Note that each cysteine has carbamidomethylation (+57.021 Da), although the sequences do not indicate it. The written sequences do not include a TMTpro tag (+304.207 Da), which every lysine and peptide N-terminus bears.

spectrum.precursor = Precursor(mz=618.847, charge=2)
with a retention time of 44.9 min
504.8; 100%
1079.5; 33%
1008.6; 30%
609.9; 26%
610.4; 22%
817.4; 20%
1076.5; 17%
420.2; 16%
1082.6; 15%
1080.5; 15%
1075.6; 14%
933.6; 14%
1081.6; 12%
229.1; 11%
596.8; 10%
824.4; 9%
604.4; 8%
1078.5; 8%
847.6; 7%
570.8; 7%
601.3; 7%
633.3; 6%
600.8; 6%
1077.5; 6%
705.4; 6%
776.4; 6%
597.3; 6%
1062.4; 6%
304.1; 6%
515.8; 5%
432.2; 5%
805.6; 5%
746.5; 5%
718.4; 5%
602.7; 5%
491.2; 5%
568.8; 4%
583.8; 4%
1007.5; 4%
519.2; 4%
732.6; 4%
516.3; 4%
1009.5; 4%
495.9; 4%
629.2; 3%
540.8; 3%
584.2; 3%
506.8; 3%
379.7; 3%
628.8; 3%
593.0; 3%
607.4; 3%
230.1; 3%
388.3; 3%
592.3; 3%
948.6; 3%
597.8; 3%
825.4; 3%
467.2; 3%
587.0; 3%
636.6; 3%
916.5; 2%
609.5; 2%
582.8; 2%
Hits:
  DAITAATNR: 0.99
Elemental formula: C45[13C]7H90N14[15N]2O18 | Theoretical neutral mass: 1235.6795 Da | Share of listed intensity explained: 19% | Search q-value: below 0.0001 | Protein's organism: Streptomyces formicae | Stretches of unproven order: N8-R9
Fragment assignments: b1+ = 420.2; b2+ = 491.2; b3+ = 604.4; precursor-H2O++ = 609.9; y6+ = 633.3; b4+ = 705.4; y7+ = 746.5; b5+ = 776.4; y8+ = 817.4; b6+ = 847.6; b7+ = 948.6

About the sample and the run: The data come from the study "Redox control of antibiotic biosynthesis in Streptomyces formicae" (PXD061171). In terms of species, the sample is from Streptomyces formicae. Recorded for this sample: material: whole-cell biomass; medium: SFM agar; time: 5 days growth. Digestion enzyme: trypsin. Mass spectrometer Orbitrap Eclipse, fragmentation CID. Fragments were measured at unit resolution, so match them within 0.5 m/z.